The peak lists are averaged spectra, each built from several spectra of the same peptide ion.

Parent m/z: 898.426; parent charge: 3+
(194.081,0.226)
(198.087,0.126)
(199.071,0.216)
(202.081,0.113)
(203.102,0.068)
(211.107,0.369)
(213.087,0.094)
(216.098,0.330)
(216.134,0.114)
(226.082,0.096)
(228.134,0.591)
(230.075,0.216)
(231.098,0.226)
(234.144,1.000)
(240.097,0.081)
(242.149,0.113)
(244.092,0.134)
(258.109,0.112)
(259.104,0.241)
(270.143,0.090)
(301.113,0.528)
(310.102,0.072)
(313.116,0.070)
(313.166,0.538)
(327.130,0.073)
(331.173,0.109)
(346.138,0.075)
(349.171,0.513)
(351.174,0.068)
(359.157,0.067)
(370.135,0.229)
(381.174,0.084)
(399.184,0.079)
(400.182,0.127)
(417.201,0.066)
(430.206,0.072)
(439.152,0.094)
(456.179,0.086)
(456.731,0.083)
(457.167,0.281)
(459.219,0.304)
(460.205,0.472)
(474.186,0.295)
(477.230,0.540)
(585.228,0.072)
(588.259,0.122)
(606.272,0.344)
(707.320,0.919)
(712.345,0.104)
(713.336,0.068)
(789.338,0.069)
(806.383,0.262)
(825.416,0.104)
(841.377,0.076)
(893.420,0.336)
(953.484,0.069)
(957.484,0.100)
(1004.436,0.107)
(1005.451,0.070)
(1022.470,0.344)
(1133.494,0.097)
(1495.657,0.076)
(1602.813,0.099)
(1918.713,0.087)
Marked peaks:
y2: 234.144
y3: 349.171
y4: 477.230
y5: 606.272
y6: 707.320
y7: 806.383
y8: 893.420
y9: 1022.470
y14: 1495.657
b2: 228.134
b8: 957.484
y2-18: 216.134
y4-18: 459.219
y4-17: 460.205
y5-18: 588.259
y10-17: 1133.494
b2-17: 211.107
int(QS-18): 198.087
int(NS): 202.081
int(TE-28): 203.102
int(TE-18): 213.087
int(QS): 216.098
int(DN): 230.075
int(TE): 231.098
int(QE-18): 240.097
int(LQ): 242.149
int(QD): 244.092
int(QE): 258.109
int(SGN): 259.104
int(DNA): 301.113
int(WK(+15.99)): 331.173
int(SGNS): 346.138
int(TEQ): 359.157
int(VDNA): 400.182
int(ESVT): 417.201
int(TEQD): 474.186
Peptide matches:
1) VQWK(+15.99)VDNALQSGNSQESVTEQDSK [0.90]
Formula: C111H177N33O45; Calculated monoisotopic mass: 2692.2576 Da

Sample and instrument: For these spectra the fragmentation method was HCD.